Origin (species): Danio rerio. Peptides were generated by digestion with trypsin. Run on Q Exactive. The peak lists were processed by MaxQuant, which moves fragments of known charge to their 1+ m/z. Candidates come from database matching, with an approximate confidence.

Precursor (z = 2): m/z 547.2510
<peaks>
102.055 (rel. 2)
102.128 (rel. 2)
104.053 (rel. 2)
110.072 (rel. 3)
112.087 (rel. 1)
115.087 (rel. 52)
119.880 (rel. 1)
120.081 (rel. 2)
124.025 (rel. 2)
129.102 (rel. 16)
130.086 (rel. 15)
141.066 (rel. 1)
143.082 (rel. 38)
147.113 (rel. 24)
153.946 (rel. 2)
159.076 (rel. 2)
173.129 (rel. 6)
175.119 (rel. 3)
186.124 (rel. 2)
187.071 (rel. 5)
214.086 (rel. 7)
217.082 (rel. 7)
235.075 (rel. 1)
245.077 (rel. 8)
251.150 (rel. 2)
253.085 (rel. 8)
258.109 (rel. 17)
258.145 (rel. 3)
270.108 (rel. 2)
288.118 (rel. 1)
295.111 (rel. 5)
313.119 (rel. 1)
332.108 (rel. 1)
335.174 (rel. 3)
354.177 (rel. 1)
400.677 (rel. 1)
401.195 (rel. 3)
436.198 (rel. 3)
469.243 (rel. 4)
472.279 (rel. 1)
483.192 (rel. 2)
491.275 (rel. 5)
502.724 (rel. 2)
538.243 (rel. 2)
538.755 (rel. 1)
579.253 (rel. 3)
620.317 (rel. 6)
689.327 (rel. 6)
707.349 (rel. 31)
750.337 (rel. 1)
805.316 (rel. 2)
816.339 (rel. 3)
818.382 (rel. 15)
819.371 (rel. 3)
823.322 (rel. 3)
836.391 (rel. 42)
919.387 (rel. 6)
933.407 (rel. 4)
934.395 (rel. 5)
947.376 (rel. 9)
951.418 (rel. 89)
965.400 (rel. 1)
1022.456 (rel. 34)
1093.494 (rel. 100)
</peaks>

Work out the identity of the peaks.
- 1093.494: prec
- 951.418: y8
- 115.087: a2
- 836.391: y7
- 143.082: b2
- 1022.456: y9
- 707.349: y6
- 147.113: y1
- 258.109: b3
- 129.102: y1-18
- 818.382: y7-18
- 130.086: y1-17
- 245.077: int DE
- 217.082: int ES
- 620.317: y5
- 934.395: y8-17
- 491.275: y4
- 187.071: int AD
- 933.407: y8-18
- 335.174: y3
- 819.371: y7-17
- 816.339: b8
- 538.243: prec-18^2
- 102.055: immonium E
- 159.076: int AD-28
- 104.053: immonium M
- 502.724: y9-18^2
- 112.087: immonium R-17
- 354.177: y6^2
- 332.108: int DES

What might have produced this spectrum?
AADESERGMK
Confidence: 99%
Also possible: none